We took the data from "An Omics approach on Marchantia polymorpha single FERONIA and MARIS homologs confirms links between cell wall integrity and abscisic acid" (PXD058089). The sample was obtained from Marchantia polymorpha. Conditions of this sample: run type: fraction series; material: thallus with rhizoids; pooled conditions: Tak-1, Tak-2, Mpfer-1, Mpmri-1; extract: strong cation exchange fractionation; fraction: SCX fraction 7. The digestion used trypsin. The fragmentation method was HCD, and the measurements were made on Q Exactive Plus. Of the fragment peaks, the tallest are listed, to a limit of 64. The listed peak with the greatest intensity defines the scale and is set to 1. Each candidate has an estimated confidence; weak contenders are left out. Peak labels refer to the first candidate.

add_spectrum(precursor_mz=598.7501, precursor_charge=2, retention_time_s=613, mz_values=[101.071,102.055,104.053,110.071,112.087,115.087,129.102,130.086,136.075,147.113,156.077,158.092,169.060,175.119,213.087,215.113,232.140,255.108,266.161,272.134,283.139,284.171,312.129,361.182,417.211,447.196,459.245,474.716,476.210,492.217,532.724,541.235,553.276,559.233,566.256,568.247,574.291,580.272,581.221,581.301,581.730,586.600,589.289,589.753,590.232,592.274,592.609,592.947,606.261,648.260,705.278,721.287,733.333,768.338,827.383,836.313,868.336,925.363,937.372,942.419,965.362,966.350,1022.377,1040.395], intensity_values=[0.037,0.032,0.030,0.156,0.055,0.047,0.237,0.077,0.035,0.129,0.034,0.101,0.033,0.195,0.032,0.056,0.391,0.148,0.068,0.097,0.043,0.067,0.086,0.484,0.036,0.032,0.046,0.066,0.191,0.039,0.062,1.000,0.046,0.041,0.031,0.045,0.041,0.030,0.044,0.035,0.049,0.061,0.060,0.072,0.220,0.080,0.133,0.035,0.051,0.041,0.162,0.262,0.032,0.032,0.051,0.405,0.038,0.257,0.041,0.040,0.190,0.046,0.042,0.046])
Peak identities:
- y1, 175.119
- y2, 232.140
- y3, 361.182
- y4, 476.210
- y6, 648.260
- y7, 705.278
- y8, 868.336
- y9, 925.363
- y10 2+, 541.235
- b2, 272.134
- b4, 492.217
- b6, 606.261
- b7, 721.287
- b8, 836.313
- b9, 965.362
- b10, 1022.377
- y1-NH3, 158.092
- y2-NH3, 215.113
- y10-NH3 2+, 532.724
- b2-NH3, 255.108
- b3-NH3, 312.129
- precursor-NH3 2+, 590.232
- imm E, 102.055
- imm R-NH3, 112.087
- imm Y, 136.075
Assignment: DRGYGGDDEGR
Confidence: secure, 99%
Modifications: none; Molecular formula: C46H69N17O21; Mass error: +0.2 ppm; Backbone bonds with an ion: 10 of 10; Precursor neutral mass: 1195.486 Da; Residues whose order the peaks leave open: none